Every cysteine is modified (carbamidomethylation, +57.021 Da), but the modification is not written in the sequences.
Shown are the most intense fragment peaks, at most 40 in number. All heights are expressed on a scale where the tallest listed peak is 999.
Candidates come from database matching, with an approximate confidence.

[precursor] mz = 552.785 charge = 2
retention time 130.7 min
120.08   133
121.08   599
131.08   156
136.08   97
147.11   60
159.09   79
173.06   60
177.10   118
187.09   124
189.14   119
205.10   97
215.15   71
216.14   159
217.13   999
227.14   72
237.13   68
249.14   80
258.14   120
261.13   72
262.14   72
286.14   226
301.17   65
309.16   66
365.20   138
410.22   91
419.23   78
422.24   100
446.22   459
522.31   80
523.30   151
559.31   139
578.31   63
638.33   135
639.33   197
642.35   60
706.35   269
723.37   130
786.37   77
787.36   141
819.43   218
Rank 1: DGLIM[+15.9949]LPSDK
Estimated confidence: 99%
Mods: oxidation on M5
Elemental formula: C47H81N11O17S
Theoretical neutral mass: 1103.5533 Da
Bond coverage: 7 of 9
Annotation: 147.11 = y1 +K; 262.14 = y2 +D; 446.22 = y4 +PS; 559.31 = y5 +L; 706.35 = y6 +M[+15.9949]; 819.43 = y7 +I; 410.22 = y7²⁺; 173.06 = b2 +DG; 286.14 = b3 +L; 258.14 = a3

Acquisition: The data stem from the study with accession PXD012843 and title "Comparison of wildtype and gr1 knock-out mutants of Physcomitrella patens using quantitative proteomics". The sample derives from Physcomitrium patens. The study asks how loss of the plastid/mitochondrial glutathione reductase GR1 affects the moss proteome and redox balance. Wild-type background (redox sensor line) and gr1 knockout protonema were metabolically labelled with 15N and mixed, under low light or after 1 h of high light, with one label swap per light condition. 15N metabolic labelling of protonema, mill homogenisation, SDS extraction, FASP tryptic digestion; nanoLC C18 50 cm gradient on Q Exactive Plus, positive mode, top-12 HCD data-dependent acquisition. The sample: material: protonema; treatment: low light; mixed genotypes: wild type background (plastid roGFP2 sensor line) and gr1 knockout. Protease used: trypsin. Fragmentation was done with HCD.